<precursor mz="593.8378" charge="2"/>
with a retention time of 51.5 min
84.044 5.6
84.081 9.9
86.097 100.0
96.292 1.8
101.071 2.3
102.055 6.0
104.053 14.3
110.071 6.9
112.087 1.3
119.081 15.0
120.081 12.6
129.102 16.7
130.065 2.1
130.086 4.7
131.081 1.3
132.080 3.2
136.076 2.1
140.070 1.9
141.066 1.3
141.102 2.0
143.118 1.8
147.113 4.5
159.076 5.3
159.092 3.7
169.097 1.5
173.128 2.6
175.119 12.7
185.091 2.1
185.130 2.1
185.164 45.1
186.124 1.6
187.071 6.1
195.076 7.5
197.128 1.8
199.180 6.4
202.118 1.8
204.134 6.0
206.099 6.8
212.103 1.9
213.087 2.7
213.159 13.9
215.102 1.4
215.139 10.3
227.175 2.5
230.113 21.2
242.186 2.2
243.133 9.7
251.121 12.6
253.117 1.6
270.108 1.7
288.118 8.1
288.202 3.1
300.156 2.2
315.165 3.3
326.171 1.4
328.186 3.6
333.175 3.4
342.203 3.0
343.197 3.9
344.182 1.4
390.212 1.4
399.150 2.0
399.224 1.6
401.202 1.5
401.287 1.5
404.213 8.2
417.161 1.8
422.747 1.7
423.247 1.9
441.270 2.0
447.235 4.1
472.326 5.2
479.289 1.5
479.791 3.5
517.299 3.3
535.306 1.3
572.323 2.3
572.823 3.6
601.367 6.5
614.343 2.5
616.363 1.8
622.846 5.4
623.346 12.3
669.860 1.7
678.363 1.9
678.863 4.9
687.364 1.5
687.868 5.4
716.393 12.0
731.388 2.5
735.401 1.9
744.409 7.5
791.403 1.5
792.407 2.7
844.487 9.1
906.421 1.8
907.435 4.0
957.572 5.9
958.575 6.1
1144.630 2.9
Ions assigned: 86.097 [imm(L/I)], 230.113 [b2], 129.102 [y1-H2O], 84.081 [imm(K-NH3)], 844.487 [y7], 404.213 [y3], 958.575 [y8 isotope], 957.572 [y8], 84.044 [imm(Q-NH3)], 130.086 [y1-NH3], 147.113 [y1], 343.197 [b3], 328.186 [int(IDV)], 333.175 [y2], 315.165 [y2-H2O], 517.299 [y4], 342.203 [int(LID)], 213.087 [b2-NH3], 731.388 [y6], 101.071 [imm(Q)], 441.270 [int(LIDV)], 212.103 [b2-H2O], 616.363 [y5], 202.118 [a2], 422.747 [y7^2+], 399.224 [int(DVIA)], 479.289 [y8^2+], 326.171 [b3-NH3]
Potential peptides:
1) TQLIDVIAE(cam)K - 75%
2) none of these - 25%

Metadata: The analysed material came from Escherichia coli. Enzymatic digestion was performed using trypsin. MS instrument: Q Exactive | fragmentation: HCD.